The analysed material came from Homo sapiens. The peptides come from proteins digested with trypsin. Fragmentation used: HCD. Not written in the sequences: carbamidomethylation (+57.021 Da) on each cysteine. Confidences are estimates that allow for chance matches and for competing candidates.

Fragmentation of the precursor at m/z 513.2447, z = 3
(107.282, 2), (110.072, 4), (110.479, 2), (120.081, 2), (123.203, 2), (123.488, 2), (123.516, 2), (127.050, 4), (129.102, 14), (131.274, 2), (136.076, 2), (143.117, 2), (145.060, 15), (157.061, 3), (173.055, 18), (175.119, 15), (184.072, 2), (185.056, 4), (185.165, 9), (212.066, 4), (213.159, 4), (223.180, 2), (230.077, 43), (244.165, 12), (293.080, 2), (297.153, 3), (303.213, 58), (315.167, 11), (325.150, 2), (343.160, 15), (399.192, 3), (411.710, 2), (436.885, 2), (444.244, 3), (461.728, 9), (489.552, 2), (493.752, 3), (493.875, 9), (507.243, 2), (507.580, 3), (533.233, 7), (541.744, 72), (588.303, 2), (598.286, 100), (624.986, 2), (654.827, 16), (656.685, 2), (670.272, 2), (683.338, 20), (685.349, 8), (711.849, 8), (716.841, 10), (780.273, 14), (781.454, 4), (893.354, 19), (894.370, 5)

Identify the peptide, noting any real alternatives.
DGGLICTSCRDKR
How sure: 99%
Not ruled out: n/a

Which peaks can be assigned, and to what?
145.06 = a2, 173.06 = b2, 175.12 = y1, 212.07 = b3-H2O, 230.08 = b3, 303.21 = y2, 315.17 = a4, 325.15 = b4-H2O, 343.16 = b4, 436.89 = y10 3+, 461.73 = y7 2+, 507.24 = precursor-H2O 3+, 507.58 = precursor-H2O 3+ isotope, 533.23 = y8-NH3 2+, 541.74 = y8 2+, 598.29 = y9 2+, 654.83 = y10 2+, 683.34 = y11 2+, 711.85 = y12 2+